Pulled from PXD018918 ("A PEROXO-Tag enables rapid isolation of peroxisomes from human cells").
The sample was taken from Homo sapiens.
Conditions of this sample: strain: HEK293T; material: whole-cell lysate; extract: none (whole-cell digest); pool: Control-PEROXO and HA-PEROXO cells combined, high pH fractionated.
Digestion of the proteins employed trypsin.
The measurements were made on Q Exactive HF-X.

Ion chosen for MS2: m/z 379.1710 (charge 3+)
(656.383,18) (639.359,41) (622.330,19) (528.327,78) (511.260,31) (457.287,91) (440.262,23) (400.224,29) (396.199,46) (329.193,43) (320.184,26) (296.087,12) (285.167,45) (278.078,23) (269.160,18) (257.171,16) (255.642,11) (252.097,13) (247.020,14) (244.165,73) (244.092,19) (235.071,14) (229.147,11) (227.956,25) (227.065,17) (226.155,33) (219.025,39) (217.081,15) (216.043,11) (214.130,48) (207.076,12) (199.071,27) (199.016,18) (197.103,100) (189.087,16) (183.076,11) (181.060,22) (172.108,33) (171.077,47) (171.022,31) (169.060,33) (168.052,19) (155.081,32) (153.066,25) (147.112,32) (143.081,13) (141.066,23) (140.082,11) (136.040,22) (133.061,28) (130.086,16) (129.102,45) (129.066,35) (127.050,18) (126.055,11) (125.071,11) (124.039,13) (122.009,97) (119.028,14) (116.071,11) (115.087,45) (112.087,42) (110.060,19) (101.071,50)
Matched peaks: y1 +K = 147.112, y2 +P = 244.165, y4 +GR = 457.287, y4^2+ = 229.147, y5 +A = 528.327, y6 +Q = 656.383, y1-H2O = 129.102, y1-NH3 = 130.086, y2-H2O = 226.155, y4-NH3 = 440.262, y6-NH3 = 639.359, y6-NH3^2+ = 320.184, b2-NH3 = 247.020, a1 = 122.009, internal AGR = 285.167, immonium Q = 101.071, immonium R-NH3 = 112.087
Candidate: C[+45.9877]NTDQAGRPK
Estimated confidence: confident
Formula: C43H74N16O16S2; Theoretical neutral mass: 1134.4910 Da; Precursor error: +0.1 ppm; Intensity explained: 39%; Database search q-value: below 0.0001; From protein: DNA replication licensing factor MCM5 (MCM5, P33992); Residues: 197-206; Precursor neutral mass: 1134.491 Da